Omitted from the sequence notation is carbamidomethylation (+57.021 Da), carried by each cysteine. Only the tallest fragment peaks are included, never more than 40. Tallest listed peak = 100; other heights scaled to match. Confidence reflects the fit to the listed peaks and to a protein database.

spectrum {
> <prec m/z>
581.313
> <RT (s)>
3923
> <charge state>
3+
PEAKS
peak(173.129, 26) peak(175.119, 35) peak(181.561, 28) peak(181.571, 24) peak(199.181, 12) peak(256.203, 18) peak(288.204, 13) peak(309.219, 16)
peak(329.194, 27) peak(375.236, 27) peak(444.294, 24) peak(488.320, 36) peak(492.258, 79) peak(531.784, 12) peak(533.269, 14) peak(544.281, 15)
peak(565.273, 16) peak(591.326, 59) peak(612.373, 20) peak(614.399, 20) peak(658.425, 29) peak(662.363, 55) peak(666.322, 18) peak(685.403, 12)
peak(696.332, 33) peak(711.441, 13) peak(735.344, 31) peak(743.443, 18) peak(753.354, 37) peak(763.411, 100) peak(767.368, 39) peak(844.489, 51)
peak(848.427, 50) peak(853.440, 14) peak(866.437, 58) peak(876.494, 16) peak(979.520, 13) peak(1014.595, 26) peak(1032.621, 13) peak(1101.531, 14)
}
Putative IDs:
#1 [Acetyl]-SLGHQTSLITAVYGPR, more likely than not, 80%
Observed mass: 1740.917 Da
Fragment matches:
175.119: y1
329.194: y3
492.258: y4
591.326: y5
662.363: y6
763.411: y7
876.494: y8
565.273: b5
666.322: b6
753.354: b7
866.437: b8
979.520: b9
735.344: b7-H2O
848.427: b8-H2O
531.784: b10-H2O++

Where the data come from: The sample derives from Saccharomyces cerevisiae. Bead-beating lysis, reduction/alkylation, LysC digestion (or Sulfo-NHS acetylation plus trypsin for Lys variants), C18 stage-tip desalting; C18 nanoLC 95-min gradient, Orbitrap Eclipse data-dependent HCD MS/MS. Experimental condition: material: cells; medium: medium lacking leucine and uracil. Proteolytic enzyme: trypsin. Tandem mass spectra were obtained on Orbitrap Eclipse by means of HCD fragmentation.